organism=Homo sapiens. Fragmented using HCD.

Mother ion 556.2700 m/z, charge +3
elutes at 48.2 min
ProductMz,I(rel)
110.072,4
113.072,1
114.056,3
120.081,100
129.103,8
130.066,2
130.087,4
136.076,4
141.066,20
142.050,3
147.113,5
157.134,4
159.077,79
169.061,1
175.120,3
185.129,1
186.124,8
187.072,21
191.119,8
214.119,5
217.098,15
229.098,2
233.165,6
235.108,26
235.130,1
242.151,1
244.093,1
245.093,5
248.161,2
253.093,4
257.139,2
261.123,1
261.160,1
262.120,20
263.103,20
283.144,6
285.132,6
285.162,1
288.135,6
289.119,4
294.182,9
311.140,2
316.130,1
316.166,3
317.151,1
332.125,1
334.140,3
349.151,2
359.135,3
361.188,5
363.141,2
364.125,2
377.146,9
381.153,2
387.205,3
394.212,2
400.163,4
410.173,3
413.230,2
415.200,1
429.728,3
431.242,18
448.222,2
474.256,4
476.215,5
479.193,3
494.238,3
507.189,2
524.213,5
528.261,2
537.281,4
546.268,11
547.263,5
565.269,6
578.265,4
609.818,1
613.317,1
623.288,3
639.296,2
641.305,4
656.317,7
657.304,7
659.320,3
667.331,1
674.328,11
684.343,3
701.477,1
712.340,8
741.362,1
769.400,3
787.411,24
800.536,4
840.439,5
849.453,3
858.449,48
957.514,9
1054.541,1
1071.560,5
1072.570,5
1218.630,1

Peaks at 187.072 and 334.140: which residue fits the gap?
Gap of 147.068 observed, consistent with residue mass 147.068 for phenylalanine (F).

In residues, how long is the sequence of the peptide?
14 residues long.

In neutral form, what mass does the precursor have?
1665.788 Da, from (m/z − 1.00728) × 3.

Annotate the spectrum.
y1 (147.113), y2 (294.182), y3 (431.242), y4 (546.268), y5 (674.328), y6 (787.411), y6(2+) (394.212), y7 (858.449), y7(2+) (429.728), y8 (957.514), y9 (1071.560), y10 (1218.630), y10(2+) (609.818), y11(2+) (667.331), b2 (187.072), b3 (334.140), y1-18 (129.103), y1-17 (130.087), y3-18 (413.230), y4-18 (528.261), y5-18 (656.317), y5-17 (657.304), y6-18 (769.400), y7-18 (840.439), y9-17 (1054.541), b2-18 (169.061), b3-18 (316.130), a2 (159.077), int AL-28 (157.134), int AL (185.129), int NV-28 (186.124), int NV (214.119), int FD-28 (235.108), int LQ (242.151), int QD (244.093), int DH (253.093), int FN (262.120), int FD (263.103), int FNV (361.188), int DFN (377.146), int QDH (381.153), int DHF (400.163), int FDF (410.173), int DFNV (476.215), int LQDH (494.238), int FDFN (524.213), imm. H (110.072), imm. F (120.081), y9+i (1072.570)

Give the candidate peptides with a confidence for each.
DAFDFNVALQDHFK (confidence 0.99)